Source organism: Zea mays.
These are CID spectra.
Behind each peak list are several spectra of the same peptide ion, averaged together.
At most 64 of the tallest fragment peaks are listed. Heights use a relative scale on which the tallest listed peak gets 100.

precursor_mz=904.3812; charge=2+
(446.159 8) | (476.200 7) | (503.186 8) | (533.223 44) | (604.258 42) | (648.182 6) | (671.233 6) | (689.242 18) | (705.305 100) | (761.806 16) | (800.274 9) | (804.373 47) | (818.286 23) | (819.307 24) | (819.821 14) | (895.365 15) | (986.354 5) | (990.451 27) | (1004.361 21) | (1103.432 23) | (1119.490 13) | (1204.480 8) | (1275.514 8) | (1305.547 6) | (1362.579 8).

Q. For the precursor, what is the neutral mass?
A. From (m/z − 1.00728) × 2 we get 1806.748 Da.

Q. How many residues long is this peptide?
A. 17 residues in total.

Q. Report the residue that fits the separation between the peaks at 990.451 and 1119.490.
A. The residue mass of glutamate (E) is 129.043, which matches the gap of 129.039.

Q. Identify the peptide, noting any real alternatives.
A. GLDC[Carbamidomethyl]GGEEWVTAGEDGR
ID confidence: confident, 99%

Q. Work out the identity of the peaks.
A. 705.31 (y7); 804.37 (y8); 533.22 (y5); 604.26 (y6); 990.45 (y9); 819.31 (y15(2+)); 1103.43 (b10); 818.29 (b8); 1004.36 (b9); 689.24 (b7); 761.81 (y14(2+)); 895.37 (parent-H2O(2+)); 819.82 (y15(2+) M+1); 1119.49 (y10); 800.27 (b8-H2O); 1204.48 (b11); 503.19 (b5); 1275.51 (b12); 1362.58 (y13); 446.16 (b4); 476.20 (y4); 1305.55 (y12); 671.23 (b7-H2O); 986.35 (b9-H2O)

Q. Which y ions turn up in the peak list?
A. y4, y5, y6, y7, y8, y9, y10, y12, y13, y14 and y15.

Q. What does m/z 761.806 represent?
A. For m/z 761.806, the assignment is y14(2+): the last 14 residues (CGGEEWVTAGEDGR), charge 2+.

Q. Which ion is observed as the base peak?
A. Identity of m/z 705.305: y7 - the last 7 residues (TAGEDGR), charge 1+.

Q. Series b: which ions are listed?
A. b4, b5, b7, b8, b9, b10, b11 and b12.